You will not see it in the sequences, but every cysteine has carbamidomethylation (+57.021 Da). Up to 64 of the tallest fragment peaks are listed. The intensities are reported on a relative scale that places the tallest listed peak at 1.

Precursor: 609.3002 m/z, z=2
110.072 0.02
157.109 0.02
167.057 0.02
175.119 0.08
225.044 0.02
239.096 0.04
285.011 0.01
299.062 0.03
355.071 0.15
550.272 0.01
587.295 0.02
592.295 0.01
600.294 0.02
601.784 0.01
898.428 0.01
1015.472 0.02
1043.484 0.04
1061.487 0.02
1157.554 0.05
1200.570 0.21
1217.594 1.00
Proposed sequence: RYGFHGTSHR 90%
Formula: C53H76N20O14
Calculated mass: 1216.5850 Da
Precursor mass error: +0.7 ppm
Matched intensity: 67%
Taxon: Enterobacter cloacae
Neutral mass: 1216.586 Da
Order not fixed by the main ion series: G3-H9
Peak annotations:
m/z 110.072: imm H
m/z 157.109: y1-H2O
m/z 175.119: y1
m/z 600.294: parent-H2O 2+
m/z 898.428: y8
m/z 1043.484: b9
m/z 1061.487: y9
m/z 1217.594: parent

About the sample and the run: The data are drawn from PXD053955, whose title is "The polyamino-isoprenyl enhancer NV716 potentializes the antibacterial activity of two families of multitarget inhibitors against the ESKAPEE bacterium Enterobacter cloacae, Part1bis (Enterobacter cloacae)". Material from Enterobacter cloacae was analysed. Sample details: strain: ATCC 23355; material: cell lysate; extract: streptavidin enrichment of click-labelled proteins. Protein digestion was performed with trypsin. Instrument used: Q Exactive Plus. Where isotope peaks gave a fragment's charge, it was converted to its singly charged m/z.